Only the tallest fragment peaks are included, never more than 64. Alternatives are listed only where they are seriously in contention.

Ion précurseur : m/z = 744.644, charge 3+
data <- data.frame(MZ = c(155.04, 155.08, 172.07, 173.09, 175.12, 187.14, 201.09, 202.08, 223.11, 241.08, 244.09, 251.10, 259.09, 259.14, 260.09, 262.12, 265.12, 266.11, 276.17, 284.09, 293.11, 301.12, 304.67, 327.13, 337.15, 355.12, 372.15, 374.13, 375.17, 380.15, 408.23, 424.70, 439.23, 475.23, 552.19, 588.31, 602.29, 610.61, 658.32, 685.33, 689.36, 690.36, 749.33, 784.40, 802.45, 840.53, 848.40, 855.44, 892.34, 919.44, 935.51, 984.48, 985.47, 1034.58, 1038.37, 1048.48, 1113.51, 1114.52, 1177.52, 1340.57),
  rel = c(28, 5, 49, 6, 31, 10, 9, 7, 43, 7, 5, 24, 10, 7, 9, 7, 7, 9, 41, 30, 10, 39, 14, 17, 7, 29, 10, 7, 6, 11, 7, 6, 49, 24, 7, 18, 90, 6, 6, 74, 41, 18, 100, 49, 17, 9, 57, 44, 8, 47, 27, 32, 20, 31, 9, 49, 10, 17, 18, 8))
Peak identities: y1 +R 175.12; y2 +T 276.17; y3 +Y 439.23; y4 +Y 602.29; y5 +M(ox) 749.33; y5++ 375.17; y6 +V 848.40; y6++ 424.70; y7 +A 919.44; y8 +E 1048.48; y9 +E 1177.52; b2 +GN 172.07; b3 +E 301.12; b4 +A 372.15; b9 892.34; y2-NH3 259.14; y5-CH4SO 685.33; y6-CH4SO 784.40; y7-CH4SO 855.44; y8-CH4SO 984.48; b2-NH3 155.04; b3-NH3 284.09; b4-NH3 355.12; int EA-CO 173.09; int EA 201.09; int NS 202.08; int EE-H2O 241.08; int NE 244.09; int EE 259.09; int SGD 260.09; int FN 262.12; int YT 265.12; int YE 293.11; int NSGD 374.13
Candidates, best first:
  GNEAFNSGDYEEAVM(ox)YYTR (confident, 99%)
Mods: oxidation on M15
Molecular formula: C96H134N24O36S
Calculated monoisotopic mass: 2230.9113 Da
Explained intensity: 70%
Cleavages seen: 13 of 18
From protein: Sperm-associated antigen 1 (SPAG1, Q07617)
Position in protein: 216-234
Organism: Homo sapiens

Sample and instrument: The sample material stems from Homo sapiens. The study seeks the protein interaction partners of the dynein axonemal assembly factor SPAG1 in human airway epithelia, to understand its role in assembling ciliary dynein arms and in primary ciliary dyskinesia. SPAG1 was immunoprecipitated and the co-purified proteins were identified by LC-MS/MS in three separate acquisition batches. Protein digestion was performed with trypsin. Which instrument and fragmentation? Q Exactive HF and HCD.